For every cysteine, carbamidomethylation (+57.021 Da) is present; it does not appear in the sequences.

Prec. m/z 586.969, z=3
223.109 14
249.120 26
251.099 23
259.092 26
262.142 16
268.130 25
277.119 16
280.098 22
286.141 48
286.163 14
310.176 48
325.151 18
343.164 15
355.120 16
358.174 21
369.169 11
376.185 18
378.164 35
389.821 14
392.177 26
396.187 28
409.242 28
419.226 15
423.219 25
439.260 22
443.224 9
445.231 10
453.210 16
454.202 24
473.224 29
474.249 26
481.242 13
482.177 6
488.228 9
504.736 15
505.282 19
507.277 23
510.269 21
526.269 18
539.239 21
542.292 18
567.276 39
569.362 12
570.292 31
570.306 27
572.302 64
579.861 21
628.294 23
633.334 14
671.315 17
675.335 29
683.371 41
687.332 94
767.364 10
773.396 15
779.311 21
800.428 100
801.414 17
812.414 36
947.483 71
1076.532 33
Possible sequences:
  GEVQGVLEFIDYVYK (0.99)
PTMs: none | Calculated monoisotopic mass: 1757.8876 Da | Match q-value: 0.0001 | Observed mass: 1757.885 Da | Order taken from the database: G1-V3, Q4-V6, Y14-K15
Ion assignments: [(800.428, "y6"), (687.332, "y5"), (947.483, "y7"), (572.302, "y4"), (286.141, "b3"), (310.176, "y2"), (683.371, "b7"), (812.414, "b8"), (378.164, "internal DYV"), (1076.532, "y8"), (570.292, "b6"), (396.187, "b4-H2O"), (409.242, "y3"), (474.249, "y7²⁺"), (268.130, "b3-H2O"), (454.202, "b5-NH3"), (542.292, "a6"), (376.185, "internal FID"), (453.210, "b5-H2O"), (277.119, "internal EF")]

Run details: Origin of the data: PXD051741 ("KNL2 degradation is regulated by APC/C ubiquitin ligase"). The origin of the sample is Arabidopsis thaliana. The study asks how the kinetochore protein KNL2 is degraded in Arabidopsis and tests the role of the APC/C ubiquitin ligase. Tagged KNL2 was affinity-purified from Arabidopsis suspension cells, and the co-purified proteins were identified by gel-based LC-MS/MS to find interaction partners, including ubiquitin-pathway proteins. Recorded for this sample: extract: IgG bead affinity purification, in-gel tryptic digest. Digestion of the proteins employed trypsin. Run on maXis.